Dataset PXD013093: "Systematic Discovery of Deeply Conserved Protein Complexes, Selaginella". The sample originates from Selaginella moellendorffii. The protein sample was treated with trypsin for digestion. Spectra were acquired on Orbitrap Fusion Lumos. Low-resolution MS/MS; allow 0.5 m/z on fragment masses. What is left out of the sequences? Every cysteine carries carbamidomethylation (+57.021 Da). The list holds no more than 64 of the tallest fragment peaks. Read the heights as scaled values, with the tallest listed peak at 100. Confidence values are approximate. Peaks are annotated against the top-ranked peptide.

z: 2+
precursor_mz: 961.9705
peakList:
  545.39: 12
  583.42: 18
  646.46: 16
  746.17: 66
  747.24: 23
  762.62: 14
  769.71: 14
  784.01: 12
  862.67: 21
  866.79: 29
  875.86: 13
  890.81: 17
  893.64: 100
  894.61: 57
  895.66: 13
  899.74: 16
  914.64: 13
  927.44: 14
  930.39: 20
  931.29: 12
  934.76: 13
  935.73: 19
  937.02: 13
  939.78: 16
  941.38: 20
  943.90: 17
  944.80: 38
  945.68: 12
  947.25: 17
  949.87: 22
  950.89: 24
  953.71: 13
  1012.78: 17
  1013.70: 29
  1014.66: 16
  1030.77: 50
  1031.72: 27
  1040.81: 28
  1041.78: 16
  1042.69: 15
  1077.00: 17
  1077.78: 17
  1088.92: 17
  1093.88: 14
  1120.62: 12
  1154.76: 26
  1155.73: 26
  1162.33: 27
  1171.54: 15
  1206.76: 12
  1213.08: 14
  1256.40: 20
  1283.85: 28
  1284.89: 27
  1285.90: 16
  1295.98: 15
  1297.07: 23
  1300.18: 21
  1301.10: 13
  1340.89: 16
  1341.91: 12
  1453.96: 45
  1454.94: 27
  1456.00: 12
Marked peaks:
mz,ion
583.42,y4
769.71,b8
893.64,y7
894.61,y7 13C
1012.78,b10-H2O
1013.70,b10-NH3
1014.66,b10-NH3 13C
1030.77,b10
1031.72,b10 13C
1040.81,y8
1041.78,y8 13C
1154.76,y9
1283.85,y10
1284.89,y10 13C
1340.89,b13
1341.91,b13 13C
1453.96,y12
1454.94,y12 13C
Call: GAEVIGLENFPNVM(+15.99)AW(+31.99)K (35%)